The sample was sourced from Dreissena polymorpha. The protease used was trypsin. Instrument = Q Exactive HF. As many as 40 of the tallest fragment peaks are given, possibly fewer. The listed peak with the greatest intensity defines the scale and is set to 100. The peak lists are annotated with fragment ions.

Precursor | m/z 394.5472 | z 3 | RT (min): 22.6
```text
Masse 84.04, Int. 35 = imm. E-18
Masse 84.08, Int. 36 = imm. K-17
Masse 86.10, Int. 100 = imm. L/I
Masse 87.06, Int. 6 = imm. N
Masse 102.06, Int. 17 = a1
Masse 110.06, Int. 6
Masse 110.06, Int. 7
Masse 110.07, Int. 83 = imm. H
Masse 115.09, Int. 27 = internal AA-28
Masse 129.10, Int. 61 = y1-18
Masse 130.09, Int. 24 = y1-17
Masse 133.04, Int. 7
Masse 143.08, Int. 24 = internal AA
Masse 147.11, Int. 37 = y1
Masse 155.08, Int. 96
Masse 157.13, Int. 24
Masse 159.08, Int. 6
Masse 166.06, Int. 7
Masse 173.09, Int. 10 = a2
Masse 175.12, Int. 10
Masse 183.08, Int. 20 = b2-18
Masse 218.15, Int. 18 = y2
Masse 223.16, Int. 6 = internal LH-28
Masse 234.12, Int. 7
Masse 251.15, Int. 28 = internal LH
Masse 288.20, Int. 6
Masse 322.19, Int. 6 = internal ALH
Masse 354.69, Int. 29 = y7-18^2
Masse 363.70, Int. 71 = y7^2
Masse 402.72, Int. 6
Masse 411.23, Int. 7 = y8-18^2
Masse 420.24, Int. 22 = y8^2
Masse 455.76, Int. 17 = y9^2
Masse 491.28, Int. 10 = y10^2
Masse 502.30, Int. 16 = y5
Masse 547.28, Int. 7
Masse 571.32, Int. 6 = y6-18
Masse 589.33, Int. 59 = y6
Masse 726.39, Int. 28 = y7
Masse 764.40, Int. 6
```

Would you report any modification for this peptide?
None.

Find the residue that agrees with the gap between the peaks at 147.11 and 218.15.
Measured gap 71.04 versus residue mass 71.04: a match to alanine (A).

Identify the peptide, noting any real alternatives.
EAAALHSGLNAK - firm

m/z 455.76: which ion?
m/z 455.76 is labelled y9^2, which refers to the last 9 residues (ALHSGLNAK), charge 2+.

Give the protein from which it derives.
Uncharacterized protein (DPMN_176532, A0A9D4E9N2), residues 157 to 168.

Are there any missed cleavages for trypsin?
No missed sites.